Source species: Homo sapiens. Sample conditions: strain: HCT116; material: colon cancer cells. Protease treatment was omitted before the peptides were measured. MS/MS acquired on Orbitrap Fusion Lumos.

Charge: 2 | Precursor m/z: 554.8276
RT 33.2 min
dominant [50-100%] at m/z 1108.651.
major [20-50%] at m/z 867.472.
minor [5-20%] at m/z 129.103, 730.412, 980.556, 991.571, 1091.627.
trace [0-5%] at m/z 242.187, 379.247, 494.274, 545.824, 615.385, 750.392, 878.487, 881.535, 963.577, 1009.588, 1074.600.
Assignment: KLHDERVLV [high]
Modifications: none
Intensity explained: 89%
Backbone bonds with an ion: 6 of 8
Protein match: Trafficking protein particle complex subunit 4 (TRAPPC4, Q9Y296)
Protein positions: 41-49
Protein's organism: Homo sapiens
Observed mass: 1107.641 Da
Order not shown by the fragments: E5-V7
Matched peaks:
| m/z | ion |
|---|---|
| 615.39 | y5 |
| 730.41 | y6 |
| 867.47 | y7 |
| 980.56 | y8 |
| 242.19 | b2 |
| 379.25 | b3 |
| 494.27 | b4 |
| 878.49 | b7 |
| 991.57 | b8 |
| 963.58 | a8 |
| 545.82 | p-H2O++ |
| 1108.65 | p |